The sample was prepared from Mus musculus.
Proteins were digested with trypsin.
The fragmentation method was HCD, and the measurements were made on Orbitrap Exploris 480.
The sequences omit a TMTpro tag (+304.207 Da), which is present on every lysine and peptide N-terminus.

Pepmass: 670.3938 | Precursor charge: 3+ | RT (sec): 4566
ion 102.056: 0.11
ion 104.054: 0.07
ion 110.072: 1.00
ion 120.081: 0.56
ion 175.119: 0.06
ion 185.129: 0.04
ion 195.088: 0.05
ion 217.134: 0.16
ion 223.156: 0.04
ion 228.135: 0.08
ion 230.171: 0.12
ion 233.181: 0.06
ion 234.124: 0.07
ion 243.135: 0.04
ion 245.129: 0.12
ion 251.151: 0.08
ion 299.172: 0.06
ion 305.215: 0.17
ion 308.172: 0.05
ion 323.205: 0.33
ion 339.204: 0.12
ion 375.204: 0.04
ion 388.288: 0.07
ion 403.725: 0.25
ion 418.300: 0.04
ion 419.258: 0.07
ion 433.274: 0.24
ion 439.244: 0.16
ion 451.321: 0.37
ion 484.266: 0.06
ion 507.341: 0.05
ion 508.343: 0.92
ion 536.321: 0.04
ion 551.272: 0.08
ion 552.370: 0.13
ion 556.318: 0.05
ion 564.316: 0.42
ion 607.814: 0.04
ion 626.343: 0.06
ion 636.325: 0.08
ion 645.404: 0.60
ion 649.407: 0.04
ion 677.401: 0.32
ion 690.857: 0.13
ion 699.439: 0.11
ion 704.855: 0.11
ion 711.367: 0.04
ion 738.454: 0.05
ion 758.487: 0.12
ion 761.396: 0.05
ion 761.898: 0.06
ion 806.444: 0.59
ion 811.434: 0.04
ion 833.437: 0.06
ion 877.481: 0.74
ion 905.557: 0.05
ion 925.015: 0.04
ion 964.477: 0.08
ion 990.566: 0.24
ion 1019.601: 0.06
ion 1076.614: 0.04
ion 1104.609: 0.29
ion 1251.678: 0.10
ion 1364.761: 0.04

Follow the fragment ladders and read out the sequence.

A precursor at m/z 670.3938 with charge 3+ means a neutral mass of 2008.160 Da.

y ions, from the C-terminus, starting at water plus a proton (19.018):
y1 451.321: +432.303 = K(+304.21)
y2 508.343: +57.022 = G
y3 645.404: +137.061 = H
y4 758.487: +113.083 = L/I
y5 905.557: +147.070 = F
y6 1019.601: +114.044 = N
End of the y ladder to MH+: 989.57 = a gap, not read here

b series (read from the N-terminus; start 1.007, a proton):
b1 433.274: +432.267 = Q with the terminal +304.21
b2 564.316: +131.042 = M
b3 677.401: +113.085 = L/I
b4 806.444: +129.043 = E
b5 877.481: +71.037 = A
b6 990.566: +113.085 = L/I
b7 1104.609: +114.043 = N
b8 1251.678: +147.069 = F
b9 1364.761: +113.083 = L/I
Whole peptide (MH+, less water) minus the last b ion: 626.40 = a gap, not read here

The sequence assigned to this spectrum is QMLEALNFLHGK, and its computed mass is 2008.142 Da. The mass differences alone cannot distinguish L from I.

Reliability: confident
Matched peaks: 102.06 = imm E, 104.05 = imm M, 110.07 = imm H, 120.08 = imm F, 185.13 = int. AL, 195.09 = int. HG, 223.16 = int. LH-CO, 228.14 = int. LN, 243.14 = int. LE, 251.15 = int. LH, 299.17 = int. ALN, 305.22 = intact tag, 308.17 = int. LHG, 323.21 = y3 2+, 375.20 = int. LNF, 433.27 = b1, 451.32 = y1, 508.34 = y2, 536.32 = a2, 564.32 = b2, 645.40 = y3, 649.41 = a3, 677.40 = b3, 758.49 = y4, 806.44 = b4, 877.48 = b5, 905.56 = y5, 990.57 = b6, 1019.60 = y6, 1076.61 = a7, 1104.61 = b7, 1251.68 = b8, 1364.76 = b9